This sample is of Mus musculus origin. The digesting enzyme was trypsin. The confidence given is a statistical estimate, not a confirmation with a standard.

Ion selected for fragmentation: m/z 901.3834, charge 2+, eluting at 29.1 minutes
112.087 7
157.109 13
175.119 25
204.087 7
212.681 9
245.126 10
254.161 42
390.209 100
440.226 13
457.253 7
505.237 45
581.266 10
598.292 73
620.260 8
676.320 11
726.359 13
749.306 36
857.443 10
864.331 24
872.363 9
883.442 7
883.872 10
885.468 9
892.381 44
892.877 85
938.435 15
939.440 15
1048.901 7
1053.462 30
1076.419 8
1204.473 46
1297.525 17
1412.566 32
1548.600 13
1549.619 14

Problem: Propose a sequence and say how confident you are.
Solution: RPGATDGAPDDEDDGASR
Match confidence: almost certain, 99%

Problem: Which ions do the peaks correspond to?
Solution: 112.087 [imm R-NH3]; 157.109 [y1-H2O]; 175.119 [y1]; 245.126 [y2-NH3]; 254.161 [b2]; 390.209 [y4]; 505.237 [y5]; 581.266 [b6-NH3]; 598.292 [b6]; 620.260 [y6]; 726.359 [b8]; 749.306 [y7]; 864.331 [y8]; 892.381 [precursor-H2O 2+]; 892.877 [precursor-NH3 2+]; 938.435 [b10]; 939.440 [b10 isotope]; 1053.462 [b11]; 1076.419 [y10]; 1204.473 [y12]; 1297.525 [b13]; 1412.566 [b14]; 1548.600 [y16]

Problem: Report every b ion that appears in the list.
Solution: b2, b6, b8, b10, b11, b13 and b14.